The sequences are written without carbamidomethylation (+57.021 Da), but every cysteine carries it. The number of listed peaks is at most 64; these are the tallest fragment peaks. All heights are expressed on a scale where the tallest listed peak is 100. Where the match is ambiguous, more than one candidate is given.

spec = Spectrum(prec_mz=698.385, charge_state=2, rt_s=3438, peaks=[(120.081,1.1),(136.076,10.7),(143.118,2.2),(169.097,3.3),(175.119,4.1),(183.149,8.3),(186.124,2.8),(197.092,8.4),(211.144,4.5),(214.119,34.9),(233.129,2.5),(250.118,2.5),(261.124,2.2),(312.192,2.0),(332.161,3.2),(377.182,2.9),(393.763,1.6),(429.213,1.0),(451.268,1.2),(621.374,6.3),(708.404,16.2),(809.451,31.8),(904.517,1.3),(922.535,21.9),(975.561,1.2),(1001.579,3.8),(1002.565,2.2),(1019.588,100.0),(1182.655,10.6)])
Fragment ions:
y9	1019.588
b2	214.119
y7	809.451
y8	922.535
y6	708.404
imm(Y)	136.076
y10	1182.655
b2-NH3	197.092
int. PL-CO	183.149
y5	621.374
int. PL	211.144
y1	175.119
y9-H2O	1001.579
b3	377.182
a2	186.124
int. YP-CO	233.129
int. YP	261.124
y9-NH3	1002.565
int. PLT	312.192
y8-H2O	904.517
y3	451.268
Interpretation: VNYPLTSGLYLR
ID confidence: near certain, 99%
PTMs: none
Calculated mass: 1394.7558 Da
Matched intensity: 95%
Cleavages seen: 8 of 11
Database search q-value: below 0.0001
Observed mass: 1394.755 Da

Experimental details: The analysed material came from Schistosoma mansoni. Sample details: material: esophageal fragment; time: adult, 45 days after mouse infection. The digestion used trypsin.